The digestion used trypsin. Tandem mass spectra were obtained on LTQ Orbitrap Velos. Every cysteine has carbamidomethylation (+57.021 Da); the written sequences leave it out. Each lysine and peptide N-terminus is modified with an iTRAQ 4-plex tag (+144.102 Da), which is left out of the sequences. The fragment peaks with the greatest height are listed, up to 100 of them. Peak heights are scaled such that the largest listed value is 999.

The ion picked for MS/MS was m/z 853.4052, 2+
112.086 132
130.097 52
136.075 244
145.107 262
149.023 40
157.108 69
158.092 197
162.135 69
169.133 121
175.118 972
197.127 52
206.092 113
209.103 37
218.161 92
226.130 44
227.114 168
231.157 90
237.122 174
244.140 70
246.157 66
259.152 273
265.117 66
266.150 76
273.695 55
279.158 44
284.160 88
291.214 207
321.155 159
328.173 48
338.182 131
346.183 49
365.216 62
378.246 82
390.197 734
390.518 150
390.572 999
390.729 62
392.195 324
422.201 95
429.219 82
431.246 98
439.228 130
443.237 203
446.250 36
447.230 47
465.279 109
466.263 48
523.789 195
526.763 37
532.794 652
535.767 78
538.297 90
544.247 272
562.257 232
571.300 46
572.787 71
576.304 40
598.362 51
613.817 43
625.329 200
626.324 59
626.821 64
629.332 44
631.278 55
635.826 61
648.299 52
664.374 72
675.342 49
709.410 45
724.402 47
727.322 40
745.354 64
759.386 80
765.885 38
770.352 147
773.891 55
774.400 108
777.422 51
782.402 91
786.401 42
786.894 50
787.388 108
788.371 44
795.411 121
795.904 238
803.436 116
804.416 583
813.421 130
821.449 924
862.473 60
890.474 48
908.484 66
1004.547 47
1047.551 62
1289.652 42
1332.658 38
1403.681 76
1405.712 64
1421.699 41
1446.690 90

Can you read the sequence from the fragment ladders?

Converting the precursor at m/z 853.4052 (2+) to neutral mass gives 1704.796 Da.

The y-ion series, read from the C-terminus, with a start of 19.018 (water plus a proton):
y1 175.118: +156.100 = R
y2 338.182: +163.064 = Y
y3 439.228: +101.046 = T
y4 538.297: +99.069 = V
y5 625.329: +87.032 = S
y6 724.402: +99.073 = V
y7 821.449: +97.047 = P
Between the last y ion and the whole peptide (MH+): 884.35 = an unread stretch

Reading the b ions from the N-terminus, with a proton (1.007) as the start:
b1 259.152: +258.145 = N with the terminal +144.10
b2 346.183: +87.031 = S
b3 447.230: +101.047 = T
b4 562.257: +115.027 = D

From b 562.257, y 821.449 and the neutral mass: 323.10 = a gap consistent with C(+57.02) + Y

From these steps alone: NSTD[323.10 Da]PVSVTYR.

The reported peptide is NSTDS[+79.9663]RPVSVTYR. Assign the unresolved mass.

S[+79.9663]R weighs 323.099, for the gap of 323.10.
Peptide mass: 1704.795 Da (calculated).

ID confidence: firm, 98%
Peak annotations: 175.118 [y1+], 821.449 [y7+], 804.416 [parent-H3PO4++], 259.152 [b1+], 544.247 [b4-H2O+], 145.107 [tag ion], 136.075 [immonium Y], 562.257 [b4+], 625.329 [y5+], 158.092 [y1-NH3+], 523.789 [y9-H3PO4++], 237.122 [internal TY-CO], 321.155 [y2-NH3+], 112.086 [immonium R-NH3], 338.182 [y2+], 439.228 [y3+], 169.133 [internal PV-CO], 803.436 [y7-H2O+], 422.201 [y3-NH3+], 538.297 [y4+], 231.157 [a1+], 284.160 [internal PVS], 429.219 [b3-H2O+], 535.767 [b9-H3PO4++], 266.150 [internal PVS-H2O], 157.108 [y1-H2O+], 265.117 [internal TY], 635.826 [b11-H3PO4++], 631.278 [b5-H3PO4+], 197.127 [internal PV], 346.183 [b2+], 675.342 [y12-H3PO4++], 328.173 [b2-H2O+], 724.402 [y6+], 447.230 [b3+]